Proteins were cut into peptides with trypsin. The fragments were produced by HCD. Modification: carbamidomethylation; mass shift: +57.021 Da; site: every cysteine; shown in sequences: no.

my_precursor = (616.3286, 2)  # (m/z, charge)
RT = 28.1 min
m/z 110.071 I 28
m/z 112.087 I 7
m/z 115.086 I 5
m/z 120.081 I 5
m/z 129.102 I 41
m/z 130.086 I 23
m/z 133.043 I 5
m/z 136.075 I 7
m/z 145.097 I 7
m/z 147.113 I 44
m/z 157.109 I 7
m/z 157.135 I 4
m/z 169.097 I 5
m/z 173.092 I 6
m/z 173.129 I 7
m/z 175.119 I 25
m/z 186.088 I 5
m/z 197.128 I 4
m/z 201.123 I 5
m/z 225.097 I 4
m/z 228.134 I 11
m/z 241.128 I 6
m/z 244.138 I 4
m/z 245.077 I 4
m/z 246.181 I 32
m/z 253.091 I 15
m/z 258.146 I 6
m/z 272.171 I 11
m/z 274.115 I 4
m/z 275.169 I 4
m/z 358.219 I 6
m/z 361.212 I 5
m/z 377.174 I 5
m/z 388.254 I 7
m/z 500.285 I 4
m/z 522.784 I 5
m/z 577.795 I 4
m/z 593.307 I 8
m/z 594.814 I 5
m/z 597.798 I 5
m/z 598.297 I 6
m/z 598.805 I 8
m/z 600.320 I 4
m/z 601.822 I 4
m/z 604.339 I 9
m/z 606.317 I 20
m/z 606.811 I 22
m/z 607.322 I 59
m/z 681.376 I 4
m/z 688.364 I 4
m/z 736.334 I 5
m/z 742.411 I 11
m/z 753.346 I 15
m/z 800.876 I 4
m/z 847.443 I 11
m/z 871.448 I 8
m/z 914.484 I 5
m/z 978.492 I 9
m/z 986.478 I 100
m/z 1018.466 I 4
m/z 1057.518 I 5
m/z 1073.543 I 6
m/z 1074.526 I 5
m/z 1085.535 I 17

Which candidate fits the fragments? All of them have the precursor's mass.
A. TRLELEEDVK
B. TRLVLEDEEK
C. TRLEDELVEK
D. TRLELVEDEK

Best fit: A

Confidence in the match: near certain, 98%
Annotated peaks: immonium R-NH3 112.087, y1-H2O 129.102, y1-NH3 130.086, y1 147.113, b2-NH3 241.128, int. ED 245.077, y2 246.181, y3 361.212, b4 500.285, parent-H2O^2+ 607.322, b6 742.411, b7 871.448, b8 986.478, b9 1085.535